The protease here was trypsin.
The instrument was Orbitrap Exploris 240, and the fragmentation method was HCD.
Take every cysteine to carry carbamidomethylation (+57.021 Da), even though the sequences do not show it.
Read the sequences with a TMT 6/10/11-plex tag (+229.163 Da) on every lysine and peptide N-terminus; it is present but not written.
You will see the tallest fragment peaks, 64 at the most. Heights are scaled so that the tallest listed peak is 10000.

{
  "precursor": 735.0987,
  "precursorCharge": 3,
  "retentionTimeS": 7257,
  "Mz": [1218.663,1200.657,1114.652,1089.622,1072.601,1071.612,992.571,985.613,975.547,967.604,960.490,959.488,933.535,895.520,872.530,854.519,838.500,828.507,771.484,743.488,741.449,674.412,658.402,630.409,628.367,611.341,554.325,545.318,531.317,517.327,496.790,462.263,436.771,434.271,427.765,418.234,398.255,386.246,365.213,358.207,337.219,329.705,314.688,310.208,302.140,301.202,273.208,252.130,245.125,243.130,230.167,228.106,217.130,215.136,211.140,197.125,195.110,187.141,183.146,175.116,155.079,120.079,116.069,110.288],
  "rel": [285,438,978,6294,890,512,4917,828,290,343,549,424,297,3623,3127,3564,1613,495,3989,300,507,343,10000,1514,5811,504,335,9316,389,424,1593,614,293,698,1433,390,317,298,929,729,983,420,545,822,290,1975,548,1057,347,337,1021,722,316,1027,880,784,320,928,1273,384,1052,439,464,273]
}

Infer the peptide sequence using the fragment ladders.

The precursor ion (m/z 735.0987, charge 3+) has a neutral mass of 2202.274 Da.

From the C-terminus, the y series, with water plus one proton (19.018) as its origin:
y1 175.116: +156.098 = R
y 418.234: +243.118 = perhaps G + W, or R + S (order unknown)
y 531.317: +113.083 = L/I
y 628.367: +97.050 = P
y 741.449: +113.082 = L/I
y 838.500: +97.051 = P
y 895.520: +57.020 = G
y 992.571: +97.051 = P
y 1089.622: +97.051 = P
y 1218.663: +129.041 = E
What remains between the final y ion and the whole peptide (MH+)? 984.62 = a stretch of undetermined residues

b ladder, starting at 1.007 for a proton, read from the N-terminus:
b1 301.202: +300.195 = A with the terminal +229.16
b2 398.255: +97.053 = P
b3 545.318: +147.063 = F
b4 658.402: +113.084 = L/I
b5 771.484: +113.082 = L/I
b6 872.530: +101.046 = T
b7 985.613: +113.083 = L/I
b8 1114.652: +129.039 = E

That gives APFLLTLEPPGPLPL(243.118 Da)R; these steps do not settle the rest. L stands for leucine or isoleucine, which have the same mass.

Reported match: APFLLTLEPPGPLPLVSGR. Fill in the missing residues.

The gap of 243.118 is VSG, calculated 243.122.
The peptide's calculated mass is 2202.298 Da.

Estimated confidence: confident
Peaks accounted for:
ion	m/z
y1	175.116
y4	418.234
y5	531.317
y6	628.367
y6++	314.688
y7	741.449
y8	838.500
y9	895.520
y10	992.571
y10++	496.790
y11	1089.622
y12	1218.663
b1	301.202
b2	398.255
b3	545.318
b4	658.402
b5	771.484
b6	872.530
b7	985.613
b8	1114.652
y3-NH3	302.140
y6-NH3	611.341
y10-NH3	975.547
y11-H2O	1071.612
y11-NH3	1072.601
y12-H2O	1200.657
b6-H2O	854.519
b7-H2O	967.604
a1	273.208
a3	517.327
a4	630.409
a5	743.488
PG internal	155.079
PL-CO internal	183.146
LT-CO internal	187.141
PP internal	195.110
LT-H2O internal	197.125
PL internal	211.140
LT internal	215.136
PF-CO internal	217.130
LE internal	243.130
PF internal	245.125
PPG internal	252.130
PLV internal	310.208
PFL internal	358.207
PGPL internal	365.213
PPGPL internal	462.263
immonium F	120.079
tag ion	230.167